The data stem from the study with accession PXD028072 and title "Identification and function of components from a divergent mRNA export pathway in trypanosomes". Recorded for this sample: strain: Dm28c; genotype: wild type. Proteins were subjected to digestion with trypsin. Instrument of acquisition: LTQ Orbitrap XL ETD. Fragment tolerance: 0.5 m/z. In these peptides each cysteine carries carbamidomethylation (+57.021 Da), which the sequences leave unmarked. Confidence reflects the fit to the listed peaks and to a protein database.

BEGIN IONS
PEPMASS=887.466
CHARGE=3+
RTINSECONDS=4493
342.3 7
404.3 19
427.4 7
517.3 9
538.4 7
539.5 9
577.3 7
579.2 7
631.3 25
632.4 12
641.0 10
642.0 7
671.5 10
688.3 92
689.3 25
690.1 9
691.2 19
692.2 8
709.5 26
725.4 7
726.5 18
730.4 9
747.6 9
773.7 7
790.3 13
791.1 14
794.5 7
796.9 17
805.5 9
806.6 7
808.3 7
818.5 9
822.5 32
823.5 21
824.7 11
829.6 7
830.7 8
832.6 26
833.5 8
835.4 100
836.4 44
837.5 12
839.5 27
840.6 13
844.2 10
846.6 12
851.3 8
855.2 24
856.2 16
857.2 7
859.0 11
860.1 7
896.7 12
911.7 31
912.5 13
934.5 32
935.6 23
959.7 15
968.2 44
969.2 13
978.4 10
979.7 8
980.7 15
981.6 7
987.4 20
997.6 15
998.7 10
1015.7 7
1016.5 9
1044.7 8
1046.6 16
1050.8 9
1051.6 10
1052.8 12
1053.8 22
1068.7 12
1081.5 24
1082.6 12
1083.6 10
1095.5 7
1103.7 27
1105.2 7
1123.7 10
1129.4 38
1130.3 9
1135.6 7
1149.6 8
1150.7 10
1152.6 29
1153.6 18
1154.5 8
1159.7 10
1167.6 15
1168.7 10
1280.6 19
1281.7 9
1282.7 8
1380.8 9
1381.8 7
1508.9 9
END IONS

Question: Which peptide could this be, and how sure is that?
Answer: LNNITGLLGTAVNVQAM(ox)VFGNINDR 0.99

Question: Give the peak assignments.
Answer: y3 (404.3); y4 (517.3); y5 (631.3); y6 (688.3); y7 (835.4); y8 (934.5); y9 (1081.5); y10 (1152.6); y11 (1280.6); y13++ (747.6); y14++ (796.9); y15++ (832.6); y17++ (911.7); y18++ (968.2); y21++ (1103.7); b3 (342.3); b7 (726.5); b8 (839.5); b10 (997.6); b11 (1068.7); b12 (1167.6); b14 (1380.8); b15 (1508.9); b22++ (1129.4); y10-NH3 (1135.6); b5-H2O (538.4); b8-NH3 (822.5); b11-NH3 (1051.6); b12-H2O (1149.6); a4 (427.4); y5 13C (632.4); y6 13C (689.3); b8-NH3 13C (823.5); y7 13C (836.4); b8 13C (840.6); y8 13C (935.6); b10 13C (998.7); y9 13C (1082.6); y10 13C (1153.6); b12 13C (1168.7); b14 13C (1381.8)

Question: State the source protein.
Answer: pyruvate, phosphate dikinase (TCDM_00696, V5BBD4), residues 231 to 255.